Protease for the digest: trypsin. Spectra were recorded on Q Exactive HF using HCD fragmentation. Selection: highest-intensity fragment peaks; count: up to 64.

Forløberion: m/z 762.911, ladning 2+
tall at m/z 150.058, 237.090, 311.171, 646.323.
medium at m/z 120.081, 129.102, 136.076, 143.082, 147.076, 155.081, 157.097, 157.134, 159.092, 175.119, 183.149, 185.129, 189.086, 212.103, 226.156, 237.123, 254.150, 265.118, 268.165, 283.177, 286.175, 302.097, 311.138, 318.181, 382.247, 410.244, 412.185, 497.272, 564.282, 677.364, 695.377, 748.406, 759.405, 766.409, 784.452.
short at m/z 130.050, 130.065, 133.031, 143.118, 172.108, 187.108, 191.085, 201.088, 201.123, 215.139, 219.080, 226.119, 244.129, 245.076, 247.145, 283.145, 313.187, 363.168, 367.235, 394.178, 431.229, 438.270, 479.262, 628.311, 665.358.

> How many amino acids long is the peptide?
The peptide has 15 residues.

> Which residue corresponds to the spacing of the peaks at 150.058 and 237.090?
The residue matching the gap of 87.032 is serine (S), residue mass 87.032.

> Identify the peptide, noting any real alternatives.
ALTYFVALPGVGVSM
Confidence: high

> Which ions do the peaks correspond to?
[(120.081, "F immonium"), (129.102, "internal GV-CO"), (136.076, "Y immonium"), (150.058, "y1"), (155.081, "internal PG"), (157.097, "internal GV"), (157.134, "a2"), (185.129, "b2"), (187.108, "internal VS"), (215.139, "internal LT"), (219.080, "y2-H2O"), (226.119, "internal GVS-H2O"), (237.090, "y2"), (237.123, "internal TY-CO"), (244.129, "internal GVS"), (247.145, "internal FV"), (254.150, "internal PGV"), (265.118, "internal TY"), (268.165, "b3-H2O"), (283.145, "internal YF-CO"), (286.175, "b3"), (311.138, "internal YF"), (311.171, "internal PGVG"), (313.187, "internal GVGV"), (318.181, "internal FVA"), (367.235, "internal LPGV"), (394.178, "internal TYF-H2O"), (412.185, "internal TYF"), (431.229, "b4-H2O"), (497.272, "internal PGVGVS"), (628.311, "y7-H2O"), (646.323, "y7"), (677.364, "b6-H2O"), (695.377, "b6"), (748.406, "b7-H2O"), (759.405, "y8"), (766.409, "b7")]